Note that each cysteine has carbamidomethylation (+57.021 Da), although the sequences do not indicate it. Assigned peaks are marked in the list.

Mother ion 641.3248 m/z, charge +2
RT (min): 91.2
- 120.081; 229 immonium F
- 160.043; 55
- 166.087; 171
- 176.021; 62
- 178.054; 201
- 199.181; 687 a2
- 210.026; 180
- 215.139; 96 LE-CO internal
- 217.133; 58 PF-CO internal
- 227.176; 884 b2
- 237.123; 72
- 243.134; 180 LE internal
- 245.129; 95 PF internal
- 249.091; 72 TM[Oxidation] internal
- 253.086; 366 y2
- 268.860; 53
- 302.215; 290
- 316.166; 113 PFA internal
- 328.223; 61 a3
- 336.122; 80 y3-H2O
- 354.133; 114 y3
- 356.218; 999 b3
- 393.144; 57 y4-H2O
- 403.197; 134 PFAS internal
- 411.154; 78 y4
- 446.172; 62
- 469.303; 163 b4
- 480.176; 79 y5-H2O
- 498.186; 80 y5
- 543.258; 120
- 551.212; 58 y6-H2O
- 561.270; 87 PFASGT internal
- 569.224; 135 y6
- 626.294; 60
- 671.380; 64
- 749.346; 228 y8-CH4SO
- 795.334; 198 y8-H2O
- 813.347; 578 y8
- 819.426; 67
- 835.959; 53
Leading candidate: ILELPFASGTM[Oxidation]S (confidence 99%)
Formula: C57H92N12O19S; Precursor error: +2.2 ppm; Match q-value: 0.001; Protein match: Ovalbumin (SERPINB14, P01012); Location: 230-241

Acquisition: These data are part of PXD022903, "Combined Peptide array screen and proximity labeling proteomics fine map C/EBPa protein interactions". Organism(s): Homo sapiens. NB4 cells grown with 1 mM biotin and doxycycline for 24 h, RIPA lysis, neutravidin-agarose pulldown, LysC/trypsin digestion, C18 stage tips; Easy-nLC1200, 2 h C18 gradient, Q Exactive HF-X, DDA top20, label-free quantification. Sample details: strain: NB4; material: cells; extract: neutravidin pulldown of biotinylated proteins; method: BioID, label-free DDA, Q Exactive HF-X. The proteins were cleaved with trypsin. Frag. method: HCD.